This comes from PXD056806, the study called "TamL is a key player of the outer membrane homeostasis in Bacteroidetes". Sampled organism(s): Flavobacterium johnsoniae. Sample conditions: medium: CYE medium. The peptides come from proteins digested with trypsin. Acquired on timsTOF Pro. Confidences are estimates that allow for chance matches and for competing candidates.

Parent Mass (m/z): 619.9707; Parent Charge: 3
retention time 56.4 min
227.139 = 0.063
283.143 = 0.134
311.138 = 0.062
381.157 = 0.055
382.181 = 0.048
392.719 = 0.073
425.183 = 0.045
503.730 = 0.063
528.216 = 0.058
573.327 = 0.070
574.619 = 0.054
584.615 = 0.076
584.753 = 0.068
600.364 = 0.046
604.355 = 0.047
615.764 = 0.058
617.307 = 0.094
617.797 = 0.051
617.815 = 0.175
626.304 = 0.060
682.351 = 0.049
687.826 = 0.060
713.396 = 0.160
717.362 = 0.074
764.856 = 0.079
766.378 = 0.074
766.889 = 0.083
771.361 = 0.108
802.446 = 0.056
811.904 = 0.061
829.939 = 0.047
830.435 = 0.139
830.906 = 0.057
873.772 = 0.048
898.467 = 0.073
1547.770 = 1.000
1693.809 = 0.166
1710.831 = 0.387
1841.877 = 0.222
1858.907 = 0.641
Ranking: {"FYNSLHENYSILTEK": 0.90}
Modified residues: none; Monoisotopic mass: 1856.8945 Da; Precursor mass error: -2.3 ppm; Intensity explained: 41%; Cleavages seen: 5 of 14; Neutral mass: 1856.890 Da; Order not fixed by the main ion series: S4-L5, H6-Y9, S10-K15
Ions assigned: {"617.307": "y10++", "717.362": "y12++ +SL", "1547.770": "y13+ +N", "1710.831": "y14+ +Y", "311.138": "b2+ +FY", "425.183": "b3+ +N", "584.753": "b9++", "1693.809": "b14-H2O+", "283.143": "a2+"}